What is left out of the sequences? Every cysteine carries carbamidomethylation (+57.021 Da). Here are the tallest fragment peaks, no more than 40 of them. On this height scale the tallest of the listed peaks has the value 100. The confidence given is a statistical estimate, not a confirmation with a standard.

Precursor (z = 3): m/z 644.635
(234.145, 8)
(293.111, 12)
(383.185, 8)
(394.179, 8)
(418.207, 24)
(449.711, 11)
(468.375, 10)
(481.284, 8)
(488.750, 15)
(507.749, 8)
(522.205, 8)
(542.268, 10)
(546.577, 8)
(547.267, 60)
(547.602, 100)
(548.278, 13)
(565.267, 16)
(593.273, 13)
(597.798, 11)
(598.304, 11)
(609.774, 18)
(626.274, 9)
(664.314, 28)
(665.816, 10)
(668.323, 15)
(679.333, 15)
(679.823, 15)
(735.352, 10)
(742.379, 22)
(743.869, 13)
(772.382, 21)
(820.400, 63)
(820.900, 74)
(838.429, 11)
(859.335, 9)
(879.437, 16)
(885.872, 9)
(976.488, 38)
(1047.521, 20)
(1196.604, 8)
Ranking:
#1 YEPGQYFAPHFDGIYK 0.90
Matched intensity: 63%
Stretches of unproven order: Y1-E2, P3-Q5, F11-K16
Assignments: 742.38 = y6; 879.44 = y7; 976.49 = y8; 488.75 = y8++; 1047.52 = y9; 597.80 = y10++; 679.33 = y11++; 820.40 = y14++; 547.27 = y14+++; 293.11 = b2; 593.27 = int PGQYF; 664.31 = int PGQYFA; 547.60 = y14+++ isotope; 598.30 = y10++ isotope; 820.90 = y14++ isotope

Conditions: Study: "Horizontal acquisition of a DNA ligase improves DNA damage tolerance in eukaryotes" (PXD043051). Source organism: Adineta vaga. Experimental condition: material: whole animal soluble protein extract. Digestion of the proteins employed trypsin. The measurements were made on timsTOF Pro.